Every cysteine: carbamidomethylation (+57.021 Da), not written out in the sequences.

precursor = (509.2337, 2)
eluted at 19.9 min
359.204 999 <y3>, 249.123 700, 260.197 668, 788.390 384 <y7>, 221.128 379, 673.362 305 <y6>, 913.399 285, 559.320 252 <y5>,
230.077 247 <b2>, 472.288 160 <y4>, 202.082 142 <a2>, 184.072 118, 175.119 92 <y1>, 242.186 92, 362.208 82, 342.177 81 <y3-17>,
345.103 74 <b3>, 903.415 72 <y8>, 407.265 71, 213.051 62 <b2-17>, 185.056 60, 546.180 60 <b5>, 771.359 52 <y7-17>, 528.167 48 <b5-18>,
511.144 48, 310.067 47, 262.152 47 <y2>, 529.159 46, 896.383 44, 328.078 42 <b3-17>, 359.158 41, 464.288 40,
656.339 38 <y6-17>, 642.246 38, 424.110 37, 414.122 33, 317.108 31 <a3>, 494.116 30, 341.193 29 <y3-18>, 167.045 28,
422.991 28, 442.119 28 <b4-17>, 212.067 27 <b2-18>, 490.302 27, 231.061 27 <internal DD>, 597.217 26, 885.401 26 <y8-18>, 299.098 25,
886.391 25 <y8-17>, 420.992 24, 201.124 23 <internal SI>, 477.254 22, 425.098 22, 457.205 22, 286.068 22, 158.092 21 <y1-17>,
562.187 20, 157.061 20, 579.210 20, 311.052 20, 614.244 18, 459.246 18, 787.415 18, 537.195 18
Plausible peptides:
1. NDDNSIPSR (prob. 99%)
PTMs: none | Chemical formula: C39H64N14O18 | Matched intensity: 51% | From protein: Probable branched-chain-amino-acid aminotransferase (ilvE, O67733) | Protein positions: 150-158 | Species: Aquifex aeolicus | Precursor neutral mass: 1016.453 Da

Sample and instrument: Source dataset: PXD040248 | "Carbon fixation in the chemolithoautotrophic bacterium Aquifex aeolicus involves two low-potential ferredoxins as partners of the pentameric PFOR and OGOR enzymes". The origin of the sample is Aquifex aeolicus. The sample: strain: VF5; material: cells; medium: SME mineral medium with H2/CO2 and thiosulfate; time: late exponential phase; extract: soluble fraction. Cleavage enzyme: trypsin. Acquired on Q Exactive with HCD.